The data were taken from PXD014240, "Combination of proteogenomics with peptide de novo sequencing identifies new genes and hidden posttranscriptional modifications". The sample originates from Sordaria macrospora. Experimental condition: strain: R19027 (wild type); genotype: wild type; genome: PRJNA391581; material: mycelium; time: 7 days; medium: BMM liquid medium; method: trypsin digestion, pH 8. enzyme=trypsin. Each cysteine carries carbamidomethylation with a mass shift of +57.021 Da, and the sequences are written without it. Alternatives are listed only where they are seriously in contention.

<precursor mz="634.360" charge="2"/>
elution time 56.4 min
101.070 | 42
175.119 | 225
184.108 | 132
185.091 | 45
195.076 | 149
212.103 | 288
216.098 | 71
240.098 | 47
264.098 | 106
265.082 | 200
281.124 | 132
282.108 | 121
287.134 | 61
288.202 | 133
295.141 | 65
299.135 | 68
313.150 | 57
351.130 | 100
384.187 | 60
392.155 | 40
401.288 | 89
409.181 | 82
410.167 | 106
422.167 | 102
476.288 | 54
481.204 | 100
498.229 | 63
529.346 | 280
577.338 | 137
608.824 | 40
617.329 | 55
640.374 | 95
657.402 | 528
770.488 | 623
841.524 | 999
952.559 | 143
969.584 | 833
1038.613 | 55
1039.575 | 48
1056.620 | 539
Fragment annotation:
175.12: y1
288.20: y2
401.29: y3
529.35: y4
657.40: y5
770.49: y6
841.52: y7
969.58: y8
1056.62: y9
577.34: y10++
212.10: b2
299.14: b3
498.23: b5
640.37: y5-NH3
952.56: y8-NH3
1038.61: y9-H2O
195.08: b2-NH3
281.12: b3-H2O
282.11: b3-NH3
409.18: b4-H2O
410.17: b4-NH3
481.20: b5-NH3
184.11: a2
185.09: PS internal
216.10: SQ internal
287.13: SQA internal
295.14: PSQ-H2O internal
313.15: PSQ internal
384.19: PSQA internal
101.07: Q immonium
Proposed sequence: NPSQALQQLLR
ID confidence: 99%
Could also be: -
Modified residues: none | Molecular formula: C54H94N18O17 | Explained intensity: 89% | Bonds covered: 10 of 10 | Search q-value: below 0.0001 | Order not shown by the fragments: none